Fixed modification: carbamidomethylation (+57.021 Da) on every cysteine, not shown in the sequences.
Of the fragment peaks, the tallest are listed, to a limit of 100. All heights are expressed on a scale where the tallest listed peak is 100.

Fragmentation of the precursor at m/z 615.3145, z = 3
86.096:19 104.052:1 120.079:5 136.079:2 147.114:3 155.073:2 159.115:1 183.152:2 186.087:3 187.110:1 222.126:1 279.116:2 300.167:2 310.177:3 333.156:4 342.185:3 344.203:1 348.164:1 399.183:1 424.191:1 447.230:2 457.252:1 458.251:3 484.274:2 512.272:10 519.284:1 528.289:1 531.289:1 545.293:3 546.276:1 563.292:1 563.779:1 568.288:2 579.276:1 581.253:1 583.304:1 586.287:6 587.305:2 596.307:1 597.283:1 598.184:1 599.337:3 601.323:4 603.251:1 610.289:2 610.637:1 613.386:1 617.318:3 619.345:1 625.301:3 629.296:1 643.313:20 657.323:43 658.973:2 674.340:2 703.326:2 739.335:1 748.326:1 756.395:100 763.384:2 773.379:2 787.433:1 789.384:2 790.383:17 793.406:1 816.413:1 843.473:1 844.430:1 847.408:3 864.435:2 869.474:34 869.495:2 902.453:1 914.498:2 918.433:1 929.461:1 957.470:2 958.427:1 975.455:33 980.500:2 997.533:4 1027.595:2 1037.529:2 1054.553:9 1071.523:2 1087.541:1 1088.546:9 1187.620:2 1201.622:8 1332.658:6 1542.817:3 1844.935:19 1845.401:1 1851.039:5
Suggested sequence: VSDPIMFGQIVAEFYK (prob. 99%)
Chemical formula: C87H130N18O24S
Calculated monoisotopic mass: 1842.9226 Da
Precursor error: -0.5 ppm
Neutral mass: 1842.922 Da
Fragment matches: 86.10 Imm-L/I, 104.05 Imm-M, 120.08 Imm-F, 147.11 y1, 159.12 a2, 186.09 int. GQ, 187.11 b2, 279.12 int. MF, 310.18 y2, 333.16 int. FGQ, 342.19 int. PIM, 399.18 b4, 457.25 y3, 484.27 a5, 512.27 b5, 546.28 int. PIMFG, 586.29 y4, 601.32 y10++, 625.30 b6-H2O, 643.31 b6, 657.32 y5, 756.40 y6, 763.38 y13-NH3++, 790.38 b7, 847.41 b8, 864.44 y15-NH3++, 869.47 y7, 958.43 b9-NH3, 975.46 b9, 980.50 y8-NH3, 997.53 y8, 1037.53 y9-NH3, 1054.55 y9, 1071.52 b10-NH3, 1088.55 b10, 1187.62 b11, 1201.62 y10, 1332.66 y11, 1542.82 y13

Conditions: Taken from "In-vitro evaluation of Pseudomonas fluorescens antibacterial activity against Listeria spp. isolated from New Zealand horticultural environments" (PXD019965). The origin of the sample is Pseudomonas fluorescens. Cultures grown 24 h in BHI broth, pelleted; whole-cell lysates urea-denatured, cysteines alkylated with iodoacetamide, trypsin digested; nanoLC-MS/MS on TripleTOF 6600 with information-dependent acquisition, ProteinPilot search against UniProt P. fluorescens. Proteolytic enzyme: trypsin. Run on TripleTOF 6600.